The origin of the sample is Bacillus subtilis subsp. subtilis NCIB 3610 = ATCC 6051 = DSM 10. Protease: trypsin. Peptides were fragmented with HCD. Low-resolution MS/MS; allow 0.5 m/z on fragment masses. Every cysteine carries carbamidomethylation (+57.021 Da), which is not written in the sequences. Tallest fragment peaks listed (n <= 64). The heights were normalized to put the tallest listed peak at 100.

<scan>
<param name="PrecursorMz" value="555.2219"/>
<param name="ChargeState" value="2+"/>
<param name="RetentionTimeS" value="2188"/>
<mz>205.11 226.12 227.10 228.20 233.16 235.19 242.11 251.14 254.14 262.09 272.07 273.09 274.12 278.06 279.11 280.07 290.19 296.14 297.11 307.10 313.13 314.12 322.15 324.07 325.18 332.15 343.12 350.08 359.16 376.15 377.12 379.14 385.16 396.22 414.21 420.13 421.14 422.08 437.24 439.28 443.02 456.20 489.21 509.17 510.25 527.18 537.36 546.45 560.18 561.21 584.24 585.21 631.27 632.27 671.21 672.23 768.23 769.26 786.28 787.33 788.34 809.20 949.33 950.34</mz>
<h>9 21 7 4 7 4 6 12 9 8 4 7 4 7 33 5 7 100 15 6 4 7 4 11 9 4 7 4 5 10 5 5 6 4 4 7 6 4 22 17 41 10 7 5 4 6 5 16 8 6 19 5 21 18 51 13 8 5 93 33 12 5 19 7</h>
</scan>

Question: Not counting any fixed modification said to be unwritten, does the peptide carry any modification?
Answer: No, nothing to report.

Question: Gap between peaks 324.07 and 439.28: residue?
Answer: The gap is 115.21, which matches aspartate (D), residue mass 115.03.

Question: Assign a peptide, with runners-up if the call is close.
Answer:
* CYDSFFDR | very high

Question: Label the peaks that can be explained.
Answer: 290.19: y2 +DR, 437.24: y3 +F, 584.24: y4 +F, 671.21: y5 +S, 786.28: y6 +D, 949.33: y7 +Y, 324.07: b2 +CY, 439.28: b3 +D, 272.07: y2-H2O, 273.09: y2-NH3, 420.13: y3-NH3, 768.23: y6-H2O, 296.14: a2, 546.45: precursor-H2O 2+, 585.21: y4 13C, 672.23: y5 13C, 787.33: y6 13C, 950.34: y7 13C

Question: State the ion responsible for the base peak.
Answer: Ion: a2. m/z: 296.14. Corresponds to the first 2 residues (CY), charge 1+, minus CO.